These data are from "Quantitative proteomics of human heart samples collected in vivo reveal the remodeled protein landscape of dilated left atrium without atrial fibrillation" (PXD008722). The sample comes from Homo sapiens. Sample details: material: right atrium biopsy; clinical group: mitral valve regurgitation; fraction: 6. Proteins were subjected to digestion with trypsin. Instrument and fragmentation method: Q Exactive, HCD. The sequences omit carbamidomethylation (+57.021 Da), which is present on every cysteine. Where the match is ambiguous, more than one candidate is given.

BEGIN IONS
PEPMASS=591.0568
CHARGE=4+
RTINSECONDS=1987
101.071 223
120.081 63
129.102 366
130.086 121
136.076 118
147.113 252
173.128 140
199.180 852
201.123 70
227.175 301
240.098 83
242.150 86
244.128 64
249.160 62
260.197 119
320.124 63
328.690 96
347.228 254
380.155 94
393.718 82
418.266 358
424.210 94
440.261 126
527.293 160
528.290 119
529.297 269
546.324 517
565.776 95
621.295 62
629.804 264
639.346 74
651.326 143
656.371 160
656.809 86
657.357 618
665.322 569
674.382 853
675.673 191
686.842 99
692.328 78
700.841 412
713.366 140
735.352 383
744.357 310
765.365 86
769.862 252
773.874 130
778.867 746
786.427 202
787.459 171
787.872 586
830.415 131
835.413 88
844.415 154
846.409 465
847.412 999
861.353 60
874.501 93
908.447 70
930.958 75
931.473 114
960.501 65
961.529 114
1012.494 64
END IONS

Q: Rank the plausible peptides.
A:
1) KDSETGENIRQAASSLQQASLK (prob. 0.99)

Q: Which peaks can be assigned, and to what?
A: y(6) 674.382, b(15)-H2O 2+ 778.867, y(6)-NH3 657.357, b(15) 2+ 787.872, b(12) 2+ 665.322, y(5) 546.324, b(13) 2+ 700.841, b(14)-H2O 2+ 735.352, y(1)-H2O 129.102, y(4) 418.266, b(14) 2+ 744.357, y(5)-NH3 529.297, b(11) 2+ 629.804, y(3) 347.228, y(1) 147.113, immonium Q 101.071, y(7) 787.459, y(6)-H2O 656.371, b(16) 2+ 844.415, y(1)-NH3 130.086, y(2) 260.197, y(9) 961.529, y(6)-H2O 2+ 328.690, b(10) 2+ 565.776, y(8) 874.501, b(16)-H2O 2+ 835.413, b(12)-NH3 2+ 656.809, int LQ 242.150, b(13)-NH3 2+ 692.328, b(17) 2+ 908.447, y(4)-NH3 2+ 201.123, b(2) 244.128, b(11)-NH3 2+ 621.295, b(8) 861.353

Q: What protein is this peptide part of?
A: Stress-70 protein, mitochondrial (HSPA9, P38646), residues 625 to 646.

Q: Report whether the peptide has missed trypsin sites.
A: Yes; the enzyme missed 2, after K1 and R10.